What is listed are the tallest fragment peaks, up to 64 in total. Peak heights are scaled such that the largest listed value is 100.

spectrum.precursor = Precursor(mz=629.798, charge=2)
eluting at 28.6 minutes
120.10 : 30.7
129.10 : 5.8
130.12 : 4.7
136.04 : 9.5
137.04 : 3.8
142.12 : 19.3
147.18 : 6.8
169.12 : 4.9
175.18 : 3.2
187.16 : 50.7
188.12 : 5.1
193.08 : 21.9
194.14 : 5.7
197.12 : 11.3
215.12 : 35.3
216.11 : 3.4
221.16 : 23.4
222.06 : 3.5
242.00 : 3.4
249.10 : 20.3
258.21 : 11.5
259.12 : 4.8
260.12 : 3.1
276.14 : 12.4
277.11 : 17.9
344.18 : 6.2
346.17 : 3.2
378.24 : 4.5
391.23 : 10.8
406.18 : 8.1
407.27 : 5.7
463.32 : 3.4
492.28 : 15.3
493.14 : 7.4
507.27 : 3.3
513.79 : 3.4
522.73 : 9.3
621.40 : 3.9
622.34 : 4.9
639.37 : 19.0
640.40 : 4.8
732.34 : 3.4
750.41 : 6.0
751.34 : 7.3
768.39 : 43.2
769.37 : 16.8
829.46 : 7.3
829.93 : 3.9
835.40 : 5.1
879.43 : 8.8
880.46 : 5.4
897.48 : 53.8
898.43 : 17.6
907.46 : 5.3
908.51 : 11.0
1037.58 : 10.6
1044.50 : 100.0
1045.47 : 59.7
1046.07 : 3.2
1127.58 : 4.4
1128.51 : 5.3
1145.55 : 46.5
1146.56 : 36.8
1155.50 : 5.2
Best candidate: ITFEEFTDEK
Probability: 99%
Could also be: n/a
Elemental formula: C57H83N11O21; Calculated mass: 1257.5765 Da; Cleavages seen: 9 of 9; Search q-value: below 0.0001; Source protein: Uncharacterized protein (Nmar_0836, A9A5M1); Protein's organism: Nitrosopumilus maritimus; Order taken from the database: none
Ion assignments:
120.10 : 30.7 immonium F
129.10 : 5.8 y1-18
130.12 : 4.7 ?
136.04 : 9.5 ?
137.04 : 3.8 ?
142.12 : 19.3 ?
147.18 : 6.8 y1
169.12 : 4.9 ?
175.18 : 3.2 ?
187.16 : 50.7 a2
188.12 : 5.1 ?
193.08 : 21.9 ?
194.14 : 5.7 ?
197.12 : 11.3 b2-18
215.12 : 35.3 b2
216.11 : 3.4 ?
221.16 : 23.4 ?
222.06 : 3.5 ?
242.00 : 3.4 ?
249.10 : 20.3 ?
258.21 : 11.5 y2-18
259.12 : 4.8 ?
260.12 : 3.1 ?
276.14 : 12.4 y2
277.11 : 17.9 ?
344.18 : 6.2 b3-18
346.17 : 3.2 ?
378.24 : 4.5 ?
391.23 : 10.8 y3
406.18 : 8.1 ?
407.27 : 5.7 ?
463.32 : 3.4 a4
492.28 : 15.3 y4
493.14 : 7.4 ?
507.27 : 3.3 ?
513.79 : 3.4 ?
522.73 : 9.3 y8^2
621.40 : 3.9 ?
622.34 : 4.9 y5-17
639.37 : 19.0 y5
640.40 : 4.8 y5 13C
732.34 : 3.4 ?
750.41 : 6.0 ?
751.34 : 7.3 y6-17
768.39 : 43.2 y6
769.37 : 16.8 y6 13C
829.46 : 7.3 ?
829.93 : 3.9 ?
835.40 : 5.1 ?
879.43 : 8.8 y7-18
880.46 : 5.4 ?
897.48 : 53.8 y7
898.43 : 17.6 y7 13C
907.46 : 5.3 ?
908.51 : 11.0 ?
1037.58 : 10.6 ?
1044.50 : 100.0 y8
1045.47 : 59.7 y8 13C
1046.07 : 3.2 ?
1127.58 : 4.4 y9-18
1128.51 : 5.3 y9-17
1145.55 : 46.5 y9
1146.56 : 36.8 y9 13C
1155.50 : 5.2 ?

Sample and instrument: Source species: Nitrosopumilus maritimus SCM1. Experimental condition: strain: SCM1; material: whole cells; medium: trace metal clean medium with 1 mM ammonia. The peptides come from proteins digested with trypsin. The data come from Orbitrap Fusion. The fragment scans are low resolution (about ±0.5 m/z).